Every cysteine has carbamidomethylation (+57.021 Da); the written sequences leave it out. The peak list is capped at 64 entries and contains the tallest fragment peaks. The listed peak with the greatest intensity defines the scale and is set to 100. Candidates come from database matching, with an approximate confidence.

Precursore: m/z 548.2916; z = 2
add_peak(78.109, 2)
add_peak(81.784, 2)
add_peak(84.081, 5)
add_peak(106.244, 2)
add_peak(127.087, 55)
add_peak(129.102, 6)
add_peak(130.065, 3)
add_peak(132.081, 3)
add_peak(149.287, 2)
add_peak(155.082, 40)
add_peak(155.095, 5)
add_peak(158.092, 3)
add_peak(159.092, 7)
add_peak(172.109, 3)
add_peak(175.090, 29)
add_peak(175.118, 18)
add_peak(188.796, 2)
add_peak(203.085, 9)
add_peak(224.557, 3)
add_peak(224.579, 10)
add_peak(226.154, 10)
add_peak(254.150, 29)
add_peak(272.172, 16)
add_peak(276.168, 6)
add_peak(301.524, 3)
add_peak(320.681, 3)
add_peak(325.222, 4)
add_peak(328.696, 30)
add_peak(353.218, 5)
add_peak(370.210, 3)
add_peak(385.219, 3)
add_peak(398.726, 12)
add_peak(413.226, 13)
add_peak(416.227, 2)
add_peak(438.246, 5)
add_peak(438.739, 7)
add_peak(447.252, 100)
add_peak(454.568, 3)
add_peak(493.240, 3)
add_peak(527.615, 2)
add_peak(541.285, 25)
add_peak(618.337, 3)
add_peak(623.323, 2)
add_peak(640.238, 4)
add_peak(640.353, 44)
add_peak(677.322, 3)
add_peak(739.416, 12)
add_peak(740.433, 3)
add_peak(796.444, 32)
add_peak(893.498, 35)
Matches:
1) AMPGVVQHTR 99%
Matched intensity: 77% | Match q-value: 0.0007 | Protein match: Delta-aminolevulinic acid dehydratase (hemB, A0ABY6I9H6) | Residues: 53-62 | Species: Streptomyces peucetius | Neutral mass: 1094.569 Da | Specificity: one end was not made by the enzyme
Matched peaks:
add_peak(78.109, 2) ?
add_peak(81.784, 2) ?
add_peak(84.081, 5) ?
add_peak(106.244, 2) ?
add_peak(127.087, 55) int(PG-CO)
add_peak(129.102, 6) ?
add_peak(130.065, 3) ?
add_peak(132.081, 3) ?
add_peak(149.287, 2) ?
add_peak(155.082, 40) int(PG)
add_peak(155.095, 5) ?
add_peak(158.092, 3) y1-NH3
add_peak(159.092, 7) ?
add_peak(172.109, 3) ?
add_peak(175.090, 29) a2
add_peak(175.118, 18) y1
add_peak(188.796, 2) ?
add_peak(203.085, 9) b2
add_peak(224.557, 3) ?
add_peak(224.579, 10) ?
add_peak(226.154, 10) ?
add_peak(254.150, 29) int(PGV)
add_peak(272.172, 16) ?
add_peak(276.168, 6) y2
add_peak(301.524, 3) ?
add_peak(320.681, 3) y5^2
add_peak(325.222, 4) ?
add_peak(328.696, 30) ?
add_peak(353.218, 5) int(PGVV)
add_peak(370.210, 3) y6^2
add_peak(385.219, 3) ?
add_peak(398.726, 12) y7^2
add_peak(413.226, 13) y3
add_peak(416.227, 2) ?
add_peak(438.246, 5) y8-H2O^2
add_peak(438.739, 7) y8-NH3^2
add_peak(447.252, 100) y8^2
add_peak(454.568, 3) ?
add_peak(493.240, 3) ?
add_peak(527.615, 2) ?
add_peak(541.285, 25) y4
add_peak(618.337, 3) int(PGVVQH)
add_peak(623.323, 2) y5-NH3
add_peak(640.238, 4) ?
add_peak(640.353, 44) y5
add_peak(677.322, 3) ?
add_peak(739.416, 12) y6
add_peak(740.433, 3) ?
add_peak(796.444, 32) y7
add_peak(893.498, 35) y8

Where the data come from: Source species: Streptomyces peucetius subsp. caesius. Protein cleavage by trypsin. The peptide ions were fragmented by HCD; the mass spectrometer was Q Exactive HF.